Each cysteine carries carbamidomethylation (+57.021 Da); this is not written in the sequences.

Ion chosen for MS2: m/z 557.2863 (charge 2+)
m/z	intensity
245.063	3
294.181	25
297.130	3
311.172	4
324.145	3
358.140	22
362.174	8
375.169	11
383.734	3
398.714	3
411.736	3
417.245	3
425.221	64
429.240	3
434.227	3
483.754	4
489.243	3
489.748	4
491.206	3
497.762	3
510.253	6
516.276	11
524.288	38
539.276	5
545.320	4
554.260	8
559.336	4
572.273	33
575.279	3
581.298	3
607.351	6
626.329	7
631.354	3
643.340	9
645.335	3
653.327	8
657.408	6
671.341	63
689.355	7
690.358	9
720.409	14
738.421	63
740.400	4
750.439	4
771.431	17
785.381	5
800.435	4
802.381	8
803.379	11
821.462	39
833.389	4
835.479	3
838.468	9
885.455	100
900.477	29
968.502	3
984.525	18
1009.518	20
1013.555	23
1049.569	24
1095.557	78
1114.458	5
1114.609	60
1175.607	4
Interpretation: EVM[Oxidation]K[hydroxyisobutyryl]VMFK
How sure: 0.90
Error: -2.6 ppm; Explained intensity: 51%; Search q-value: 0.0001; Protein match: Acyl-coenzyme A thioesterase 13 (Acot13, Q9CQR4); Residues: 10-17; Protein's organism: Mus musculus
Peaks accounted for: y6 = 885.455, y3 = 425.221, y5 = 738.421, b5-H2O = 671.341, y6-CH4SO = 821.462, y4 = 524.288, b4-H2O = 572.273, y2 = 294.181, b3-H2O = 358.140, y7 = 984.525, int M[Oxidation]K[hydroxyisobutyryl] = 362.174, b6-H2O = 802.381, b5 = 689.355

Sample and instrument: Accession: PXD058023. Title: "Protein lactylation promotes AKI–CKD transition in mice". The sample derives from Mus musculus. Sample conditions: material: kidney. The digest was prepared with trypsin. Measured on timsTOF Pro. Multiply charged fragments may be listed at their singly charged m/z, since the data were charge-deconvoluted.